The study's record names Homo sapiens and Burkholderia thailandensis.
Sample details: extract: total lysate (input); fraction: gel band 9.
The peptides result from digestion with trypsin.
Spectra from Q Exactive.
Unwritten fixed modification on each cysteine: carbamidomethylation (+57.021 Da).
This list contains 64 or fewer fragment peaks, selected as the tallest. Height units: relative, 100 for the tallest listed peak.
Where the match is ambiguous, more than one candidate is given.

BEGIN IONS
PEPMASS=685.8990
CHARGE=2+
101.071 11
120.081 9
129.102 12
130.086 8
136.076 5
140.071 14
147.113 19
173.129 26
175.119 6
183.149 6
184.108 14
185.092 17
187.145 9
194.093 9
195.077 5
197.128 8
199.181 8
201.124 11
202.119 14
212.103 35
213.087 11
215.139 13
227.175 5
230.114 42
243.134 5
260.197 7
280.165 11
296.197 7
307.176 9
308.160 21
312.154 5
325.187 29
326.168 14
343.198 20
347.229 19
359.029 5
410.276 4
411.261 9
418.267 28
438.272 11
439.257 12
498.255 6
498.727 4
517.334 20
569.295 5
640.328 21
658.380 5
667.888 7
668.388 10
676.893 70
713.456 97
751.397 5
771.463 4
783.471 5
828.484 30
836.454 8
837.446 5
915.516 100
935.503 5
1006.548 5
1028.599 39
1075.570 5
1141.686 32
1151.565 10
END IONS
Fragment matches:
147.113	y1
260.197	y2
347.229	y3
418.267	y4
517.334	y5
713.456	y7
828.484	y8
915.516	y9
1028.599	y10
1141.686	y11
230.114	b2
343.198	b3
129.102	y1-H2O
130.086	y1-NH3
212.103	b2-H2O
213.087	b2-NH3
325.187	b3-H2O
326.168	b3-NH3
438.272	b4-H2O
439.257	b4-NH3
640.328	b6-H2O
836.454	b8-H2O
101.071	a1
202.119	a2
676.893	prec-H2O²⁺
173.129	internal-LS-CO
187.145	internal-TL-CO
197.128	internal-PV
199.181	internal-LL-CO
201.124	internal-LS
215.139	internal-TL
227.175	internal-LL
296.197	internal-PVV
312.154	internal-DPV
ID: QTLLSDPVVASLK [firm]
Modifications: none; Calculated mass: 1369.7817 Da; Mass error: +1.3 ppm; Backbone bonds with an ion: 10 of 12; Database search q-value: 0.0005; From protein: Periplasmic chaperone PpiD (C7S16_1043, A0AAW9CT70); Protein positions: 116-128; Organism: Burkholderia thailandensis; Precursor neutral mass: 1369.783 Da